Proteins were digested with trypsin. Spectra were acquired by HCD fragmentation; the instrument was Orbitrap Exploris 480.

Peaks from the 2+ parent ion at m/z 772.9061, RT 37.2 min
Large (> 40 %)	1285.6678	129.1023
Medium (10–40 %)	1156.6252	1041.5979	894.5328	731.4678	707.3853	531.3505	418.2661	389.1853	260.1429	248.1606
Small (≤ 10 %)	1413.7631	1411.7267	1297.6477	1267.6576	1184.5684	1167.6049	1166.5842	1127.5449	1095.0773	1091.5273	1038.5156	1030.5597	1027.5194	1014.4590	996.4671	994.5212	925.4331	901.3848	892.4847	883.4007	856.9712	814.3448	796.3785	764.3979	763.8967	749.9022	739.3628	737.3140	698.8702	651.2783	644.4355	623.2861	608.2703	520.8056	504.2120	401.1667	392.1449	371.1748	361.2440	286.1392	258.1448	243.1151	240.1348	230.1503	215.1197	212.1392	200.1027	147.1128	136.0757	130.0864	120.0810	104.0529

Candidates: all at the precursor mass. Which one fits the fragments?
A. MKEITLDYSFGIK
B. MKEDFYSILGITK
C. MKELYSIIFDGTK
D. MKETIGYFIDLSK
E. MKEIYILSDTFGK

Select B (MKEDFYSILGITK). Totals of matched b and y ions: 7 for A, 23 for B, 9 for C, 7 for D and 7 for E.

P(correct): 99%
What each peak is:
104.0529  M immonium
120.0810  F immonium
129.1023  y1-H2O
130.0864  y1-NH3
136.0757  Y immonium
147.1128  y1
230.1503  y2-H2O
240.1348  int KE-H2O
243.1151  b2-NH3
248.1606  y2
258.1448  int KE
260.1429  b2
361.2440  y3
371.1748  b3-H2O
389.1853  b3
392.1449  int EDF
418.2661  y4
504.2120  b4
531.3505  y5
623.2861  a5
644.4355  y6
651.2783  b5
698.8702  y12-NH3^2+
707.3853  y12^2+
731.4678  y7
763.8967  p-H2O^2+
764.3979  p-NH3^2+
814.3448  b6
894.5328  y8
901.3848  b7
1014.4590  b8
1041.5979  y9
1127.5449  b9
1156.6252  y10
1184.5684  b10
1267.6576  y11-H2O
1285.6678  y11
1297.6477  b11
1413.7631  y12